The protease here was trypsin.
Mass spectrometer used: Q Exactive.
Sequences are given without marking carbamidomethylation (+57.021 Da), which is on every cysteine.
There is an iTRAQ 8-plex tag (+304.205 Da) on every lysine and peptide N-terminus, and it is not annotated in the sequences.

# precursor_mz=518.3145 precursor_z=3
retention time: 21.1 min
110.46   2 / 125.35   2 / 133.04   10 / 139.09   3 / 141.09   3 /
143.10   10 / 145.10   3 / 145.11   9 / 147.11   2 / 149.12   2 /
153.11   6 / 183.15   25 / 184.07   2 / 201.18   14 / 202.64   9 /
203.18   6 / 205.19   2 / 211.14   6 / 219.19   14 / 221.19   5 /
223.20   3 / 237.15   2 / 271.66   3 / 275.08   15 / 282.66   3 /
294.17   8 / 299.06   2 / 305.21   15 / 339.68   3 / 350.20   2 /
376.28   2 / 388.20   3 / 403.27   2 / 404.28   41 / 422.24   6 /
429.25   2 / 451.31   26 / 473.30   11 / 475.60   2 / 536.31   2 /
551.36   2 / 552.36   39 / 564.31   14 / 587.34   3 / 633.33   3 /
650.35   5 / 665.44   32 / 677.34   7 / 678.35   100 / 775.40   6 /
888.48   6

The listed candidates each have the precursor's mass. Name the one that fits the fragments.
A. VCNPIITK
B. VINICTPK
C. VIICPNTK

Answer: A

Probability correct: 99%
Marked peaks: [(133.04, "immonium C(cam)"), (183.15, "int PI-28"), (211.14, "int PI"), (275.08, "int CN"), (305.21, "whole tag"), (376.28, "a1"), (404.28, "b1"), (451.31, "y1"), (536.31, "a2"), (552.36, "y2"), (564.31, "b2"), (650.35, "a3"), (665.44, "y3"), (678.35, "b3"), (775.40, "b4"), (888.48, "b5")]